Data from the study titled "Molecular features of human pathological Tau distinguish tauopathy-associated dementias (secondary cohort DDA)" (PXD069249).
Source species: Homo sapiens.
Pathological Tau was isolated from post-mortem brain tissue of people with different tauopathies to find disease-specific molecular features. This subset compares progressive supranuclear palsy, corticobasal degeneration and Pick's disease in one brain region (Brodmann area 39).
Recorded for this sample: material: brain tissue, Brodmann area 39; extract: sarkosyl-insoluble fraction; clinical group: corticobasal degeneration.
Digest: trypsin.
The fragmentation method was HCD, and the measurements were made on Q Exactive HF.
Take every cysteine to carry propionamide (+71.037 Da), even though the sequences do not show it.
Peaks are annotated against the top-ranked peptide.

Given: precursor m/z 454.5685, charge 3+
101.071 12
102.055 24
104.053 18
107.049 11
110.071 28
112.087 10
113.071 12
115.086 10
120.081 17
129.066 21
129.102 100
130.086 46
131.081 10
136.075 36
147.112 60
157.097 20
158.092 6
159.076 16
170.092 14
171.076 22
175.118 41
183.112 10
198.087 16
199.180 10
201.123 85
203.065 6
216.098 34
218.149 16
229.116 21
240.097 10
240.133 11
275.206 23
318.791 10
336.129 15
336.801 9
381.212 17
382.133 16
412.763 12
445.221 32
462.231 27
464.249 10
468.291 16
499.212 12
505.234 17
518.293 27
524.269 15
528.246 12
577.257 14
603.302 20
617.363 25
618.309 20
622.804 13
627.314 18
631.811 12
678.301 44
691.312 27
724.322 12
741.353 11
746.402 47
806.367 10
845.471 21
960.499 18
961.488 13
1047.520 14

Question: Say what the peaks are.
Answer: 102.055 -> immonium E, 129.102 -> a2, 130.086 -> y1-NH3, 147.112 -> y1, 157.097 -> b2, 198.087 -> GGT-H2O internal, 216.098 -> GGT internal, 275.206 -> y2, 499.212 -> b6-H2O, 518.293 -> y4, 524.269 -> y9^2, 603.302 -> y11^2, 617.363 -> y5, 622.804 -> y12-H2O^2, 631.811 -> y12^2, 746.402 -> y6, 845.471 -> y7, 960.499 -> y8, 1047.520 -> y9

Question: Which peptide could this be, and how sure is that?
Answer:
#1 VGGTSDVEVNEKK	99%

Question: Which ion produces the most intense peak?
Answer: m/z 129.102, ion a2, the first 2 residues (VG), charge 1+, minus CO.